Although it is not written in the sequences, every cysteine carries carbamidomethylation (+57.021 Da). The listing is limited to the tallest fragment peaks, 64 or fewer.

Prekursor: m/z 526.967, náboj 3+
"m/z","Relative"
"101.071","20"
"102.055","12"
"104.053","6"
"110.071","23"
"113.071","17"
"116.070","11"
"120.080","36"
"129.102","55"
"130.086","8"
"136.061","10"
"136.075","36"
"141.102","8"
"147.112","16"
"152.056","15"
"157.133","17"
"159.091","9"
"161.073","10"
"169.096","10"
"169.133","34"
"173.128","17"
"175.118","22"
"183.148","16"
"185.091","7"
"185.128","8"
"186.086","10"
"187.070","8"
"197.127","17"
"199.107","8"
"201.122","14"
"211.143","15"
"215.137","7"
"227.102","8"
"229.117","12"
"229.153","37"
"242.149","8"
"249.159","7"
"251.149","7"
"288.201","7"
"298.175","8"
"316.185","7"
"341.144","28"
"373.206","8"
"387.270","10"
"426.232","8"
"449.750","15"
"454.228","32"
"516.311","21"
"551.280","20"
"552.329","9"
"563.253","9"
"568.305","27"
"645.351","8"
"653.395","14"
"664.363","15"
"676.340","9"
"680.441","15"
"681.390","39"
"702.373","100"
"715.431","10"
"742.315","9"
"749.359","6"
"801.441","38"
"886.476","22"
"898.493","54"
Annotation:
175.118,y1+
288.201,y2+
387.270,y3+
516.311,y4+
645.351,y5+
702.373,y6+
801.441,y7+
898.493,y8+
449.750,y8++
568.305,b5+
681.390,b6+
211.143,b2-NH3+
551.280,b5-NH3+
664.363,b6-NH3+
653.395,a6+
341.144,internal-PEN
454.228,internal-PENL
102.055,immonium E
Assignment: KVPENLPVGEEVLR
Confidence in the match: firm, 99%
Mods: none
Calculated mass: 1577.8777 Da
Explained intensity: 42%
Protein match: Protocadherin-like protein (LOC116305383, A0A6P8IZC5)
Location: 3085-3098
Measured neutral mass: 1577.879 Da
Order not fixed by the main ion series: K1-N5

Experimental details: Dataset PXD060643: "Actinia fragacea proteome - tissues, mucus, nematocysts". In terms of species, the sample is from Actinia fragacea. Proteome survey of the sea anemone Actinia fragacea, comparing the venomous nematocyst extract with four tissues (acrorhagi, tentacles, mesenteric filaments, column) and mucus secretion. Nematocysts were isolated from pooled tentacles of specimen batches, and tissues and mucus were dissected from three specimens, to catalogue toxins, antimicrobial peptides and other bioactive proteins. Recorded for this sample: extract: SDT buffer protein extract, trypsin digest. Digestion enzyme: trypsin. The spectra were recorded on Q Exactive HF.